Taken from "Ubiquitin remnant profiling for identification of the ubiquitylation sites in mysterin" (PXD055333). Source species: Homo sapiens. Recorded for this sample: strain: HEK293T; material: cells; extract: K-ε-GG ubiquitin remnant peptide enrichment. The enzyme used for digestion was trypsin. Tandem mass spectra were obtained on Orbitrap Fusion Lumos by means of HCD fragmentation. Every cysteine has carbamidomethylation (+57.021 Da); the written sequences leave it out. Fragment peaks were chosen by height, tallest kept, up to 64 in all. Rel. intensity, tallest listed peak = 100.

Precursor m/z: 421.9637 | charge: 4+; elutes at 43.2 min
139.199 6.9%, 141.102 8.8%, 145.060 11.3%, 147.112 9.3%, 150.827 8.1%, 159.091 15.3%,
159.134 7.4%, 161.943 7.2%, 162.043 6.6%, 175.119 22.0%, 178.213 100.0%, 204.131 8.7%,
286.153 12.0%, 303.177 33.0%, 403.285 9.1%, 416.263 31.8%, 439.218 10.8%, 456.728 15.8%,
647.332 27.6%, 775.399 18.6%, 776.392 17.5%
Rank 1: GSTK(+114.04)WVHQACLQR [99%]
PTMs: a diglycine remnant of ubiquitin on K4
Monoisotopic mass: 1683.8264 Da
Error: -0.4 ppm
Explained intensity: 48%
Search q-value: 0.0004
Organism: Homo sapiens
Order not shown by the fragments: G1-S2, T3-V6, A9-C10
Marked peaks:
175.119  y1
303.177  y2
416.263  y3
647.332  y5
775.399  y6
456.728  y7^2+
145.060  b2
286.153  y2-NH3
159.091  W immonium